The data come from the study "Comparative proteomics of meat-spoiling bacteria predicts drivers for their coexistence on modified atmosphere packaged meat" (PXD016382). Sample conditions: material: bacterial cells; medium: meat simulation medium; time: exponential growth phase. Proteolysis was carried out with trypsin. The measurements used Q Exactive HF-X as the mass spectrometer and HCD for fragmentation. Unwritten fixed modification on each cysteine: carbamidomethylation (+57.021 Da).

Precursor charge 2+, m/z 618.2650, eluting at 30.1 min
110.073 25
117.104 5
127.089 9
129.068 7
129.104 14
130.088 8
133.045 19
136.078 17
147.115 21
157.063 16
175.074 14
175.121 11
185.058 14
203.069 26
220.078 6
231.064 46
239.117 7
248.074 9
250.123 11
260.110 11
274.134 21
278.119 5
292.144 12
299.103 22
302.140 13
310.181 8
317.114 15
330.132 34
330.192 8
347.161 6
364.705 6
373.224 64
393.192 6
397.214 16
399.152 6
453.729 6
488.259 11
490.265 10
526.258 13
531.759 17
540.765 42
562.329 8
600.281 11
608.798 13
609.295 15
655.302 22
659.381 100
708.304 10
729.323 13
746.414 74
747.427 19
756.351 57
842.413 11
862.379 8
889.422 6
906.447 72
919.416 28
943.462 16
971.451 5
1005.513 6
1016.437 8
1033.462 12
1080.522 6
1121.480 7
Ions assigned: y1 +K at 147.115, y2 +Y at 310.181, y3 +S at 397.214, y4 +E at 526.258, y5 +E at 655.302, y6 +T at 756.351, y7 +Y at 919.416, y8 +N at 1033.462, b2 +N[Deamidated]S at 203.069, b3 +N at 317.114, y1-18 at 129.104, y1-17 at 130.088, y8-17 at 1016.437, b2-18 at 185.058, b3-18 at 299.103, a2 at 175.074, Imm-Y at 136.078
Suggested sequence: N[Deamidated]SNYTEESYK
Confidence in the match: 90%
Mass error: +13.3 ppm
Matched intensity: 27%
Bonds covered: 8 of 9
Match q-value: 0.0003
Taxon: Carnobacterium maltaromaticum
Measured neutral mass: 1234.515 Da
Residues whose order the peaks leave open: N1-S2